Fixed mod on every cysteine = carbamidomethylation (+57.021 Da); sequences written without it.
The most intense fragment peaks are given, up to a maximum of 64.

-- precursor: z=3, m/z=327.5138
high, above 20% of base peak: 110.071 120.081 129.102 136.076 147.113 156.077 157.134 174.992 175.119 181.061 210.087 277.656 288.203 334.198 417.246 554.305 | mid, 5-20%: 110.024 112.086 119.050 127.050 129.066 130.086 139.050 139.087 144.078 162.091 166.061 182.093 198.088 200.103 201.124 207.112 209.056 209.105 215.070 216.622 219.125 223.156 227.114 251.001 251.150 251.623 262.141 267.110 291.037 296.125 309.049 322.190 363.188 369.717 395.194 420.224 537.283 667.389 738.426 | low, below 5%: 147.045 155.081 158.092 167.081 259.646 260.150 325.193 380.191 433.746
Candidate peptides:
#1 NGAALHEIR - 0.99
Mods: none
Molecular formula: C41H69N15O13
Calculated mass: 979.5199 Da
Mass error: -0.4 ppm
Bonds covered: 7 of 8
Precursor neutral mass: 979.520 Da
Fragment annotation:
175.119  y(1)
288.203  y(2)
417.246  y(3)
554.305  y(4)
277.656  y(4)²⁺
667.389  y(5)
334.198  y(5)²⁺
738.426  y(6)
369.717  y(6)²⁺
433.746  y(8)²⁺
158.092  y(1)-NH3
537.283  y(4)-NH3
325.193  y(5)-H2O²⁺
395.194  b(8)-NH3²⁺
144.078  a(2)
129.066  internal-GA
200.103  internal-GAA
223.156  internal-LH-CO
251.150  internal-LH
267.110  internal-HE
322.190  internal-ALH
380.191  internal-LHE
110.071  H immonium
112.086  R-NH3 immonium

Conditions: Organism(s): Bombyx mori. The sample: material: whole animal; time: egg, freshly laid (white); stage: egg. The enzyme used for digestion was trypsin. Spectra were recorded on Orbitrap Exploris 480 using HCD fragmentation.